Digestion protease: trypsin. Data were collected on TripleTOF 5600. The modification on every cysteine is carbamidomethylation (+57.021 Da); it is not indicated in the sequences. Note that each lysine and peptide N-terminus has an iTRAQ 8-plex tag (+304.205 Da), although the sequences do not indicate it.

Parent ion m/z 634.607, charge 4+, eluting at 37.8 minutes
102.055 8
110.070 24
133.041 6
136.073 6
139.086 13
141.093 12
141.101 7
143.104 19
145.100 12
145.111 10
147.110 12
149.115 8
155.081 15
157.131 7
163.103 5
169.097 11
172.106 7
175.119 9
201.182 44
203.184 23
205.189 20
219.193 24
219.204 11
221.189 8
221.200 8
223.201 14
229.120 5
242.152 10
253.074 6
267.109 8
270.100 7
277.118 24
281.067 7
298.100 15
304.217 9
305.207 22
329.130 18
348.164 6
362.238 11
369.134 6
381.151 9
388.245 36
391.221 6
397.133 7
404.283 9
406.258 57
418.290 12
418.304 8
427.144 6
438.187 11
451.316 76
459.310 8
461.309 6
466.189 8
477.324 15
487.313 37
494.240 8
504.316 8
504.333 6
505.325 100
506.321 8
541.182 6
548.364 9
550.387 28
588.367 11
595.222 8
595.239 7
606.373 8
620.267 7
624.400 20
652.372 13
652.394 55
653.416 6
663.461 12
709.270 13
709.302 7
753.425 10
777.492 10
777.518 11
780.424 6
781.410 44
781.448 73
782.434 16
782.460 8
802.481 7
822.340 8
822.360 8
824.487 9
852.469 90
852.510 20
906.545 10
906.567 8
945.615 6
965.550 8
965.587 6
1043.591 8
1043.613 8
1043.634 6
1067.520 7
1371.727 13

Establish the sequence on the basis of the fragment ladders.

The precursor m/z of 634.607 at charge 4+ translates to a neutral mass of 2534.399 Da.

Start at 19.018 (water plus a proton) and follow the y series from the C-terminus:
y1 451.316: +432.298 = K(+304.21)
y2 550.387: +99.071 = V
y3 663.461: +113.074 = L/I
y4 777.518: +114.057 = N
y5 906.545: +129.027 = E
y6 1043.613: +137.068 = H
y ion 1371.727: +328.114 = a gap of unknown composition
From the last y ion up to MH+: 1163.68 = a gap of unknown composition

Stepping through the b ions from the N-terminus, beginning from a proton (1.007):
b1 406.258: +405.251 = T with the terminal +304.21
b2 505.325: +99.067 = V
b3 652.394: +147.069 = F
b4 781.448: +129.054 = E
b5 852.469: +71.021 = A
b6 965.550: +113.081 = L/I

Between the cleavages of b 965.550 and y 1371.727, by the precursor mass: 199.14 = a gap of unknown composition

Sequence with mass gaps: TVFEAL<199.14><328.114>HENLVK. I and L are not distinguished.

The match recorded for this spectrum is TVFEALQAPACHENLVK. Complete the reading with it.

Gap 199.14 -> QA (199.096)
Gap 328.114 -> PAC(cam) (328.121)
Peptide mass: 2534.378 Da (calculated).

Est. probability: 0.90
What each peak is:
102.055 → Imm-E
110.070 → Imm-H
133.041 → Imm-C(cam)
141.101 → internal AP-28
169.097 → internal AP
267.109 → internal HE
277.118 → internal FE
369.134 → internal ACH
381.151 → internal HEN
406.258 → b1
451.316 → y1
477.324 → a2
487.313 → b2-18
505.325 → b2
541.182 → internal CHEN
550.387 → y2
595.222 → internal PACHE
624.400 → a3
652.394 → b3
663.461 → y3
709.270 → internal PACHEN
777.518 → y4
781.448 → b4
852.469 → b5
906.545 → y5
965.550 → b6
1043.613 → y6
1371.727 → y9